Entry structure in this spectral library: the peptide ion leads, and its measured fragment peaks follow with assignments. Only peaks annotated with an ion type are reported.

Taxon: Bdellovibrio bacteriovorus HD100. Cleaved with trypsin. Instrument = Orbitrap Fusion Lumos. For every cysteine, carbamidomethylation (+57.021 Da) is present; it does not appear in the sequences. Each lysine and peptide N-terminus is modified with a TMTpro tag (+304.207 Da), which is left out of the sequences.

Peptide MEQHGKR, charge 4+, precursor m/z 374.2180
110.071|0.41 imm H
267.839|0.25 y4³⁺
305.214|0.49 tag ion
332.725|0.73 y3²⁺
401.254|0.81 y4²⁺
408.260|0.32 a1
436.255|1.00 b1
456.771|0.35 y5-NH3²⁺
465.283|0.29 y5²⁺
520.800|0.12 y6-H2O²⁺
521.294|0.11 y6-NH3²⁺
529.805|0.43 y6²⁺
537.305|0.17 a2
565.298|0.69 b2
665.362|0.09 a3
693.357|0.26 b3
Match confidence: highly likely, 90%

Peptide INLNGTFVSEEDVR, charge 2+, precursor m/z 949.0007
274.187|1.00 y2
305.215|0.14 tag ion
389.214|0.09 y3
390.301|0.23 a1
418.299|0.33 b1
518.257|0.08 y4
532.341|0.20 b2
645.428|0.13 b3
647.303|0.05 y5
734.328|0.07 y6
759.468|0.06 b4
833.395|0.06 y7
917.533|0.11 b6
939.998|0.07 precursor-H2O²⁺
940.490|0.28 precursor-NH3²⁺
980.461|0.09 y8
1064.596|0.07 b7
1138.533|0.17 y10
1163.672|0.11 b8
1252.579|0.20 y11
1365.663|0.07 y12
1479.702|0.34 y13
1623.812|0.17 b12
Match confidence: almost certain, 99%